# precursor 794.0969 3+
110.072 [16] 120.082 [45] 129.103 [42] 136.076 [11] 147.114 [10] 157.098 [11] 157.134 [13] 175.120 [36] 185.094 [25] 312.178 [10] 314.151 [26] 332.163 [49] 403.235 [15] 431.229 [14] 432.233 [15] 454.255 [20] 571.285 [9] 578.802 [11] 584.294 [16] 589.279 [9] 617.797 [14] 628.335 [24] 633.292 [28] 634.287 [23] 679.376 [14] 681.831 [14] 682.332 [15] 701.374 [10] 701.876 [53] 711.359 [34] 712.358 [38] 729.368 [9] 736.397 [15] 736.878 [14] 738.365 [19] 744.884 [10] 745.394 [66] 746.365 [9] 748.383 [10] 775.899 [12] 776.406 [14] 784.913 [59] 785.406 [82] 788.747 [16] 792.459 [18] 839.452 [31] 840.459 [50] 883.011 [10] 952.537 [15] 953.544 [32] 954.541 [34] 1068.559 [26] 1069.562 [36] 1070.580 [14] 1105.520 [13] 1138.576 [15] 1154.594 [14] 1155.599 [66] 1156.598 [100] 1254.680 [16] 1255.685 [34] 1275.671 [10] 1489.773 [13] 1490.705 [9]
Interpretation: KQADGAPHTAEAGQLILGFLGASK (very likely)
Precursor error: +6.0 ppm; Intensity explained: 15%; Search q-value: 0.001; Neutral mass: 2379.269 Da; Order not fixed by the main ion series: K1-A6, P7-A12, G18-S23
Peak annotations:
- imm. H, 110.072
- imm. F, 120.082
- y1-H2O, 129.103
- y1, 147.114
- b6, 571.285
- b12 2+, 589.279
- b13 2+, 617.797
- y7, 679.376
- b14 2+, 681.831
- b14 2+ isotope, 682.332
- b15-H2O 2+, 729.368
- b15 2+, 738.365
- y8, 792.459

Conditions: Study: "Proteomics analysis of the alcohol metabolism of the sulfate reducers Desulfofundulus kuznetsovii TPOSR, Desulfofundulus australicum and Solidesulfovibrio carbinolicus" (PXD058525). Sample conditions: material: cells; genotype: wild type; treatment: electron donor: ethanol; dose: 20 mM; medium: sulfate basal medium with cobalt and vitamin B12; time: mid-exponential phase. Digest: trypsin. MS2 spectra: HCD, acquired on Orbitrap Exploris 480.